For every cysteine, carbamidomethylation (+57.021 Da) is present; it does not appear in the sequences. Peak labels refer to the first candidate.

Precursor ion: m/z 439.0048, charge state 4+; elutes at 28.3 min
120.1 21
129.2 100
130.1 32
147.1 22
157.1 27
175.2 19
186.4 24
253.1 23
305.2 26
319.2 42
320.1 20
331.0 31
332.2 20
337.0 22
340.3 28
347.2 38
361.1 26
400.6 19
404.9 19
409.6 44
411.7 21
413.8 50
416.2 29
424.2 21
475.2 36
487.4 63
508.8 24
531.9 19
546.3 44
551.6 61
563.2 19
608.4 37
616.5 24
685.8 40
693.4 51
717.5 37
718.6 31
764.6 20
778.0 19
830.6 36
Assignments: y1 +R at 175.2 | y3 +QL at 416.2 | y4 +A at 487.4 | y5 +E at 616.5 | y6 +T at 717.5 | y7 +I at 830.6 | y11++ at 608.4 | y13++ +GP at 685.8 | y15++ +GK at 778.0 | y16+++ +P at 551.6 | y1-H2O at 157.1 | b5-NH3 at 424.2
Proposed peptides:
  TPGKGPTVGKITEAQLR (99%)
Share of listed intensity explained: 32% | Protein match: Large ribosomal subunit protein uL11 (rplK, A9W8M0) | Species: Methylorubrum extorquens | Measured neutral mass: 1751.990 Da | Residues whose order the peaks leave open: G3-K4, G5-P6, T7-K10, Q15-L16

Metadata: The sample was prepared from Methylorubrum extorquens PA1. Experimental condition: strain: PA1; material: bacterial cells. The proteins were cleaved with trypsin. How were the spectra acquired? On Orbitrap Fusion, using HCD. Fragment m/z values are accurate only to about 0.5.